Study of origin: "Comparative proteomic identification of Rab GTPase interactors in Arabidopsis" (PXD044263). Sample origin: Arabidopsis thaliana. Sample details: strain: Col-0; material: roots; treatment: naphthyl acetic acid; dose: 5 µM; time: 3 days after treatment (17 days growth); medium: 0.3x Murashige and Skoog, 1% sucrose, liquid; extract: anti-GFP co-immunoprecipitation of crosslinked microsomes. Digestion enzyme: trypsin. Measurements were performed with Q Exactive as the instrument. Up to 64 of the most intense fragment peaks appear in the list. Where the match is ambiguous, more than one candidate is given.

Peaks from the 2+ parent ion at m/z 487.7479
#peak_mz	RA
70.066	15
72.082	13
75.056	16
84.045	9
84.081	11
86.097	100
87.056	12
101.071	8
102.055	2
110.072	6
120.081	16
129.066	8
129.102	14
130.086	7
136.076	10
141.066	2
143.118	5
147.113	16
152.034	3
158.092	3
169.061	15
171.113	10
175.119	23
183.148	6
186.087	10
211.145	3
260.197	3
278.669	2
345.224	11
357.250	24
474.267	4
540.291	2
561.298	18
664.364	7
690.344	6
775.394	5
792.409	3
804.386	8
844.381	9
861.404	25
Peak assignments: immonium L/I (86.097), y8 (861.404), y1 (175.119), y5 (561.298), immonium N (87.056), y3 (345.224), b2 (171.113), y8-NH3 (844.381), immonium E-H2O (84.045), y7 (804.386), y6 (690.344), a2 (143.118), y4 (474.267), y1-NH3 (158.092), immonium E (102.055)
Sequences that fit:
* LGNESEGIR | 99%
Chemical formula: C39H67N13O16
Theoretical neutral mass: 973.4829 Da
Precursor error: -1.7 ppm
Matched intensity: 52%
Cleavages seen: 7 of 8
Residues the ladder does not order: G7-I8